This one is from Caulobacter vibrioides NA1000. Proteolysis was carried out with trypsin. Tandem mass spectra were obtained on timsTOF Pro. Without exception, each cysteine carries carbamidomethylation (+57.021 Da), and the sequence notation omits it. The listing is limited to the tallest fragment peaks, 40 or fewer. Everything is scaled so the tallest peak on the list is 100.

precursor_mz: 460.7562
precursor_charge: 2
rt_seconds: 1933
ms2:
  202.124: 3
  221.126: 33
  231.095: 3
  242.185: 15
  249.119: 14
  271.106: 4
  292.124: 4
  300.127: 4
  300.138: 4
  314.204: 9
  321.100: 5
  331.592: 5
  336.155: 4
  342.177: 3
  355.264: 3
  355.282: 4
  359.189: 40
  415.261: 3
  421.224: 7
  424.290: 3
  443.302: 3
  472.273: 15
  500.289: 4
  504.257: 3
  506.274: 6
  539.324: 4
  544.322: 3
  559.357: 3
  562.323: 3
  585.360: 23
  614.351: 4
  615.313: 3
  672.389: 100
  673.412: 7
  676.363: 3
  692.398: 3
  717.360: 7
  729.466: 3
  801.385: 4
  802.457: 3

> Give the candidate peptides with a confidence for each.
TFSIIKPD [98%]

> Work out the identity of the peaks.
231.10,y2 +PD
359.19,y3 +K
472.27,y4 +I
585.36,y5 +I
672.39,y6 +S
249.12,b2 +TF
336.16,b3 +S
562.32,b5 +II
544.32,b5-H2O
221.13,a2
242.19,internal IK
314.20,internal SII

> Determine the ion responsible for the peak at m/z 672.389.
The ion observed at m/z 672.389 is y6. It represents the last 6 residues (SIIKPD), charge 1+.

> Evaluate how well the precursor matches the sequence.
The mass error is -3.9 ppm, as the calculated m/z is 460.7580.

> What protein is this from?
Nucleoside diphosphate kinase (ndk, B8GW43), residues 5 to 12.

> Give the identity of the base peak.
m/z 672.389 is y6: the last 6 residues (SIIKPD), charge 1+.